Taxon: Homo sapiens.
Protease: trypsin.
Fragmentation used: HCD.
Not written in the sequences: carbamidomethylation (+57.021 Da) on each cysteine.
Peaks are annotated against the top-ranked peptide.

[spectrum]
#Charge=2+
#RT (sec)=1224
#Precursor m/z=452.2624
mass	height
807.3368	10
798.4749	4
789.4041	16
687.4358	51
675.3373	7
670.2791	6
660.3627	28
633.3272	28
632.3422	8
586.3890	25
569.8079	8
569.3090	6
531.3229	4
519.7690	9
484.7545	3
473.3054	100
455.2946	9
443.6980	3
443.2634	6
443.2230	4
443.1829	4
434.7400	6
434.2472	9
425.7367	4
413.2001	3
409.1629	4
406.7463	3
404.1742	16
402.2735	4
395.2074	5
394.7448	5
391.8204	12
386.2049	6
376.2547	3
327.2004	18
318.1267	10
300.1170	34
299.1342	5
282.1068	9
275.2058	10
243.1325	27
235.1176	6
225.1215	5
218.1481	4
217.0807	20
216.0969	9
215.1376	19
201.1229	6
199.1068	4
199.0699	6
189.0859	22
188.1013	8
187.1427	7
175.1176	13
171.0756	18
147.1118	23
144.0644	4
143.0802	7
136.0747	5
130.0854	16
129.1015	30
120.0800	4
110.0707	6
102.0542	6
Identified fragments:
* 147.1118 = y(1)
* 275.2058 = y(2)
* 376.2547 = y(3)
* 473.3054 = y(4)
* 586.3890 = y(5)
* 687.4358 = y(6)
* 394.7448 = y(7)(2+)
* 217.0807 = b(2)
* 318.1267 = b(3)
* 129.1015 = y(1)-18
* 130.0854 = y(1)-17
* 455.2946 = y(4)-18
* 199.0699 = b(2)-18
* 300.1170 = b(3)-18
* 413.2001 = b(4)-18
* 189.0859 = a(2)
* 187.1427 = internal TI-28
* 199.1068 = internal PT
* 215.1376 = internal TI
* 327.2004 = internal PTK
Proposed sequence: N(deam)TTIPTKK
How sure: 0.99
Elemental formula: C39H70N10O14 | Monoisotopic mass: 902.5073 Da | Precursor mass error: +3.3 ppm | Explained intensity: 53% | Protein: Stress-70 protein, mitochondrial (HSPA9, P38646) | Location: 461-468 | Precursor neutral mass: 902.510 Da